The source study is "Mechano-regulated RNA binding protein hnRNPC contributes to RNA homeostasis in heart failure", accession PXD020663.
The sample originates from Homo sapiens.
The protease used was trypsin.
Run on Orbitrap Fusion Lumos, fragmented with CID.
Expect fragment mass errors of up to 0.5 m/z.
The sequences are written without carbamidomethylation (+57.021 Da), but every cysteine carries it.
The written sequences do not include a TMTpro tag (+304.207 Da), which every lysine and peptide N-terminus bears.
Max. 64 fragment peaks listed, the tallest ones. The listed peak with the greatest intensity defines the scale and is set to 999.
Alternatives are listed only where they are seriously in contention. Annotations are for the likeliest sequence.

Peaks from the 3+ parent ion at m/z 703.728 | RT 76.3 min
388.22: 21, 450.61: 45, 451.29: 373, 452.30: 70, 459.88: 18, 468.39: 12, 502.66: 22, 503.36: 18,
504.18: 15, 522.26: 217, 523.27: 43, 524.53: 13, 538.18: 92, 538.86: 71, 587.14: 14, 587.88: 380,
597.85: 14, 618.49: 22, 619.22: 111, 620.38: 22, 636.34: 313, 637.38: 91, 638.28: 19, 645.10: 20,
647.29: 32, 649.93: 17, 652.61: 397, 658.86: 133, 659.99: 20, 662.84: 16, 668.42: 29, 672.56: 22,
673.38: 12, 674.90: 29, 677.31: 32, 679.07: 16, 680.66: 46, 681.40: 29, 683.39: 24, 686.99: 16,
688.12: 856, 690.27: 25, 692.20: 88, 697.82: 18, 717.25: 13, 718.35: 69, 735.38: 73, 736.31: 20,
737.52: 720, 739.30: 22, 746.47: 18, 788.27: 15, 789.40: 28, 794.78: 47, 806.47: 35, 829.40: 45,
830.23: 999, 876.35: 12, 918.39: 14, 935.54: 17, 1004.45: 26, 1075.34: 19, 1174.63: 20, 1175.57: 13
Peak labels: 451.29 is y1 +K; 522.26 is y2 +A; 636.34 is y3 +N; 735.38 is y4 +V; 806.47 is y5 +A; 1004.45 is b6; 538.18 is b7(2+) +A; 1174.63 is b8 +V; 587.88 is b8(2+); 652.61 is b9(2+) +E; 688.12 is b10(2+) +A; 737.52 is b11(2+) +V; 830.23 is b13(2+) +NA; 619.22 is y3-NH3; 789.40 is y5-NH3; 647.29 is a3; 452.30 is y1+i; 523.27 is y2+i; 620.38 is y3-NH3+i; 637.38 is y3+i; 736.31 is y4+i; 1175.57 is b8+i
Call: LQEAEEAVEAVNAK
Match probability: 0.99
Competing matches: none
Modifications: only the fixed ones
Cleavages seen: 8 of 13
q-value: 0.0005
From protein: Myosin-7 (MYH7, P12883)
Protein positions: 1397-1410